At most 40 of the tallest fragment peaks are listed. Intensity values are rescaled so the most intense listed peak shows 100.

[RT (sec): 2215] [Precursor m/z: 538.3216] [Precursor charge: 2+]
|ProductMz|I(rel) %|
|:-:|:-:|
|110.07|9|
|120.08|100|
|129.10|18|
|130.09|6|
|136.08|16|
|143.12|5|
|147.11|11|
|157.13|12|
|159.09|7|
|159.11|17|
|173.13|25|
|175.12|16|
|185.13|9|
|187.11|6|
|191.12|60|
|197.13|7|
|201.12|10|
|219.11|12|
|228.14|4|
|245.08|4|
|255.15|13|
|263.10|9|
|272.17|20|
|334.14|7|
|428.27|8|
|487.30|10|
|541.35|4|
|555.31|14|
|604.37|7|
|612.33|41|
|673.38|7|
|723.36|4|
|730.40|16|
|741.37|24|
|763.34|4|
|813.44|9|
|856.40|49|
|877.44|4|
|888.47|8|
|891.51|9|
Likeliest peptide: LASSISSLGIK - 75%
Observed mass: 1074.629 Da
Peak labels:
m/z 129.10: y(1)-H2O
m/z 130.09: y(1)-NH3
m/z 147.11: y(1)
m/z 157.13: a(2)
m/z 185.13: b(2)
m/z 604.37: y(6)
m/z 891.51: y(9)
Looks chimeric with: AFDEGPWPR/2 at m/z 537.75, with y(1) 175.12, b(2) 219.11, y(2) 272.17, b(3) 334.14, y(4) 555.31, y(5) 612.33, y(6) 741.37, y(7) 856.40

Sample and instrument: Protease for the digest: trypsin. Spectra were acquired by HCD fragmentation.